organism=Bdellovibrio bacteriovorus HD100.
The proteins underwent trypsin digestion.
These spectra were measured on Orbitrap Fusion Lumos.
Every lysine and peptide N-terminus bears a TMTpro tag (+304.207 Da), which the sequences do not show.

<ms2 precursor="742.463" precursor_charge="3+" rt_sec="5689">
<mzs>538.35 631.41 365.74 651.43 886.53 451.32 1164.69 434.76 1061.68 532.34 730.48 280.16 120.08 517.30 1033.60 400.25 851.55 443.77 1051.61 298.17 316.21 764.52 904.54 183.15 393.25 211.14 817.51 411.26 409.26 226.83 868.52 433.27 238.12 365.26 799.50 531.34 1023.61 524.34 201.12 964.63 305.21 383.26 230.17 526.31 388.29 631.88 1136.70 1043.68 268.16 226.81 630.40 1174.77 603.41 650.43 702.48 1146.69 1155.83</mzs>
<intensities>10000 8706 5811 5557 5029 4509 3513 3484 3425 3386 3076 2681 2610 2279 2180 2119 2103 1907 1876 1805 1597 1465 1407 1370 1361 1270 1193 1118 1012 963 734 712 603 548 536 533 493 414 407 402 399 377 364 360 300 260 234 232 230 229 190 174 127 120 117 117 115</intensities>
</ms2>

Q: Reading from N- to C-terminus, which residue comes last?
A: Lysine (K).

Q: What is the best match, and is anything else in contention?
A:
1. GAVVVSSFLPLSLISK, probability 99%

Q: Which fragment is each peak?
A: Imm-F at 120.08, internal-LP-CO at 183.15, internal-LS at 201.12, internal-LP at 211.14, internal-PLS-H2O at 280.16, internal-PLS at 298.17, cleaved tag at 305.21, internal-LPLS at 411.26, b2 at 433.27, y1 at 451.32, internal-PLSLI at 524.34, y7++ at 531.34, b3 at 532.34, y2 at 538.35, a4 at 603.41, b4 at 631.41, y3 at 651.43, a5 at 702.48, b5 at 730.48, y4 at 764.52, b6-H2O at 799.50, b6 at 817.51, y5 at 851.55, b7-H2O at 886.53, b7 at 904.54, y6 at 964.63, a8 at 1023.61, b8-H2O at 1033.60, y7-H2O at 1043.68, b8 at 1051.61, y7 at 1061.68, a9 at 1136.70, b9-H2O at 1146.69, b9 at 1164.69, y8 at 1174.77